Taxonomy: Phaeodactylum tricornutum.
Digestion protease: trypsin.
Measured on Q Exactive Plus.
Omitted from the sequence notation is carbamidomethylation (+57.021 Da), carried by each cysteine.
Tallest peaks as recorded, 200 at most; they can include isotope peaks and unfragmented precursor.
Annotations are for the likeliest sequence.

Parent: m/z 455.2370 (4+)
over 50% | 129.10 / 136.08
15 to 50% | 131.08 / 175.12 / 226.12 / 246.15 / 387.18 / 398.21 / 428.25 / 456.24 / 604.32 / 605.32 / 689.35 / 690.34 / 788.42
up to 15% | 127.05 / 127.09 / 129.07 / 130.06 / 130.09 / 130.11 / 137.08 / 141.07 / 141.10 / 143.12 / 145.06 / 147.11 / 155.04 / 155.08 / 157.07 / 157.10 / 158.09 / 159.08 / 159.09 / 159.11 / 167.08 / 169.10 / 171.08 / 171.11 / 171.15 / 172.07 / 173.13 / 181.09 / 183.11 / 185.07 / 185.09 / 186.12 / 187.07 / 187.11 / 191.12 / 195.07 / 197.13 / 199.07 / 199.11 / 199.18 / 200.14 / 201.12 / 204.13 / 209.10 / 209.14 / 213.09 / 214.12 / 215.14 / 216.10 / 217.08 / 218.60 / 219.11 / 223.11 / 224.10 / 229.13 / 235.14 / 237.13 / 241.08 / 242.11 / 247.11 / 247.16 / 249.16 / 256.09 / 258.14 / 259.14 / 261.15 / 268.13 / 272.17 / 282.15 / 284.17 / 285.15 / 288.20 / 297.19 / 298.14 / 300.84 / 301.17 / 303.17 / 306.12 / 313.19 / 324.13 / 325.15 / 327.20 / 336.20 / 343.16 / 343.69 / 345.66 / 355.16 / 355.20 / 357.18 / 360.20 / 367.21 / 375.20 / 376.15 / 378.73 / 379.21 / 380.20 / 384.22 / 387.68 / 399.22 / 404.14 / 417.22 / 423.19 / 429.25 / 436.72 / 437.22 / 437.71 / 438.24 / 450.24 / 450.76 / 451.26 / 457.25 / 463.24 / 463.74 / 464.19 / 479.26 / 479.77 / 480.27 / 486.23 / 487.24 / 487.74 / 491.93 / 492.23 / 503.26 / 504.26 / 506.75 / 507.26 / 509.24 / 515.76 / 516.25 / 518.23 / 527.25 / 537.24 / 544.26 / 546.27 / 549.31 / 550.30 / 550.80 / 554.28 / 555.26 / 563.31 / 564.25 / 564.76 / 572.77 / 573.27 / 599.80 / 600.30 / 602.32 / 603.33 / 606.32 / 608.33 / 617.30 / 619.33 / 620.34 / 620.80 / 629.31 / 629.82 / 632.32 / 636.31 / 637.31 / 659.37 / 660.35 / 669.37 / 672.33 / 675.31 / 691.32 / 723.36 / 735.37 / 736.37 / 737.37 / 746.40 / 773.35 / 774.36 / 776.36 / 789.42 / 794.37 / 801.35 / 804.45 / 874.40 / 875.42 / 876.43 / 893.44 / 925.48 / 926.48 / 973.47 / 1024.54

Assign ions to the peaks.
  175.12 y1
  246.15 y2
  375.20 y3
  503.26 y4
  602.32 y5
  689.35 y6
  788.42 y7
  925.48 y8
  463.24 y8++
  1024.54 y9
  491.93 y13+++
  159.08 b2
  794.37 b8
  893.44 b9
  515.76 b10++
  158.09 y1-NH3
  229.13 y2-NH3
  486.23 y4-NH3
  672.33 y6-NH3
  660.35 y12-NH3++
  141.07 b2-H2O
  256.09 b3-H2O
  464.19 b5-H2O
  776.36 b8-H2O
  506.75 b10-H2O++
  599.80 b12-H2O++
  131.08 a2
  313.19 VNV internal
  324.13 DAH internal
  336.20 VVH internal
  450.24 HVNV internal
  247.16 y2 M+1
  463.74 y8++ M+1
  504.26 y4 M+1
  516.25 b10++ M+1
  600.30 b12-H2O++ M+1
  603.33 y5 M+1
  789.42 y7 M+1
  926.48 y8 M+1

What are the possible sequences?
GTDAHVNVVHVSVQEAR
Certainty: confident

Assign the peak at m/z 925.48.
The peak at m/z 925.48 is the ion y8, which here means the last 8 residues (HVSVQEAR), charge 1+.

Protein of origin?
Uncharacterized protein (PTTT1_LOCUS14471, A0A8J9S3H2), residues 53 to 69.

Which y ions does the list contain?
y1, y2, y3, y4, y5, y6, y7, y8, y9 and y13.

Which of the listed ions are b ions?
b2, b8, b9 and b10.